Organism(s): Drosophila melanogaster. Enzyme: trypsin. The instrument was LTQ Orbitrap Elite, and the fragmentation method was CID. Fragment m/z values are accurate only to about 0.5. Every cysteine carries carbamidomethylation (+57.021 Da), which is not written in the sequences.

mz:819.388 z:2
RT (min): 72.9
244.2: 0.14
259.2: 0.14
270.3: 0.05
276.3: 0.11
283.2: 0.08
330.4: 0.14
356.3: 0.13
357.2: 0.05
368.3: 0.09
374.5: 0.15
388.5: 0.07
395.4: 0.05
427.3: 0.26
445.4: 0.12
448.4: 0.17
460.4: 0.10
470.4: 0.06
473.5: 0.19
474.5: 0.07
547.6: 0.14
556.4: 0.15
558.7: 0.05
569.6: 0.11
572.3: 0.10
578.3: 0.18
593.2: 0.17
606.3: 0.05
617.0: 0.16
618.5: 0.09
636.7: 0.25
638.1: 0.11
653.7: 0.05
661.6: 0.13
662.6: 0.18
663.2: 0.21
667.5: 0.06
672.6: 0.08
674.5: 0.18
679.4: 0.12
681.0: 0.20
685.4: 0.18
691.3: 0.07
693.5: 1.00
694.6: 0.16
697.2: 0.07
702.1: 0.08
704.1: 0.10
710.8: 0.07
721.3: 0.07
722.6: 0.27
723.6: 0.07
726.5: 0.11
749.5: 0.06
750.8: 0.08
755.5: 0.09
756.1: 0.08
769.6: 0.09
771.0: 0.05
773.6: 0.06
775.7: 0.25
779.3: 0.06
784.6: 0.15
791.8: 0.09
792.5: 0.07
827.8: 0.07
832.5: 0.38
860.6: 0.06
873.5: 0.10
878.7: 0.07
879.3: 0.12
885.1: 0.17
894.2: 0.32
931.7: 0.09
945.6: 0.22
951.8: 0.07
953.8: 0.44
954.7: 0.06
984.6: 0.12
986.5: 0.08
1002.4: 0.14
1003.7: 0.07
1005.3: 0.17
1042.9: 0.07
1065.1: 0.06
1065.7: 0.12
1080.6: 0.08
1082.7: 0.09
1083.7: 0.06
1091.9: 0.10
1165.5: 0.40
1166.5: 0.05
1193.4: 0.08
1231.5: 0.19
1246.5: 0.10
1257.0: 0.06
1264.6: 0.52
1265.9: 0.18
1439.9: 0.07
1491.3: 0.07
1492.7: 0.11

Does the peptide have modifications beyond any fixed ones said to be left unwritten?
Yes, the peptide is modified: cyclisation to pyroglutamate on the N-terminus.

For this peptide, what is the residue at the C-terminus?
Lysine [K].

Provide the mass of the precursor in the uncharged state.
Taking the proton mass 1.00728 off the m/z and then multiplying by 2 gives 1636.761 Da.

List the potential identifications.
[Gln->pyro-Glu]-QEDAEEFLGYVLNK
Conf.: near certain

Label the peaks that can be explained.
{"b(3)": 356.3, "y(3)": 374.5, "b(4)": 427.3, "y(4)": 473.5, "y(4) 13C": 474.5, "b(5)": 556.4, "y(5)-H2O": 618.5, "b(6)": 685.4, "y(6)": 693.5, "y(6) 13C": 694.6, "b(7)": 832.5, "b(8)": 945.6, "y(8)": 953.8, "y(8) 13C": 954.7, "b(9)-H2O": 984.6, "b(9)": 1002.4, "y(9)-NH3": 1065.7, "y(9)": 1082.7, "y(9) 13C": 1083.7, "b(10)": 1165.5, "b(10) 13C": 1166.5, "b(11)": 1264.6}

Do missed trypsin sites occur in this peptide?
None present.

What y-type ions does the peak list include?
y3, y4, y6, y8 and y9.

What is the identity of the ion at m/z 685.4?
At m/z 685.4 the ion is b(6), which denotes the first 6 residues (QEDAEE), charge 1+.